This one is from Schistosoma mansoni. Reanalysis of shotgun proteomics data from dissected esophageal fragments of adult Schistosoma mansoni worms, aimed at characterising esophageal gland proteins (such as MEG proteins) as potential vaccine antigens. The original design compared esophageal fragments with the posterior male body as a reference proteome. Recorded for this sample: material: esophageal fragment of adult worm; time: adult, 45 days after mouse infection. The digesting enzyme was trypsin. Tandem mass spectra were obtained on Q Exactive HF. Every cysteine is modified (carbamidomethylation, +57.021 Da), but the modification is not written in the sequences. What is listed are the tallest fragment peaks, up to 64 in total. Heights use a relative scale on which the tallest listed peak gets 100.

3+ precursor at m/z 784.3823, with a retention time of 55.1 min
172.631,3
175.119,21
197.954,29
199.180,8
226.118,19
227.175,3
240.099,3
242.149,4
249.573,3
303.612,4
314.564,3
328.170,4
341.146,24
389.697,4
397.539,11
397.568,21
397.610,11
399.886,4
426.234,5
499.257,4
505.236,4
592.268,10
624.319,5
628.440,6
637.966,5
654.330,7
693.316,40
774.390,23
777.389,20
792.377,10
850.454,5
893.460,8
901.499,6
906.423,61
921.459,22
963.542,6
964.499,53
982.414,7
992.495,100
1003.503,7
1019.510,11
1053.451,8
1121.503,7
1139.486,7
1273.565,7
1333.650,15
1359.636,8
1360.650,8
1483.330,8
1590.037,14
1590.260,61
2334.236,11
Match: VRFDAQGFAPQDINVTSSENR - 99%
PTMs: none | Mass error: -2.2 ppm | Explained intensity: 56% | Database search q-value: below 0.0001 | Order not shown by the fragments: V1-G7, P10-D12, S18-N20
Explained peaks:
- 992.495: b9
- 906.423: y8
- 964.499: a9
- 693.316: y6
- 341.146: internal PQD
- 774.390: b7
- 921.459: b8
- 175.119: y1
- 226.118: internal PQ
- 1019.510: y9
- 592.268: y5
- 792.377: y7
- 1360.650: y12 iso1
- 1359.636: y12
- 893.460: a8
- 505.236: y4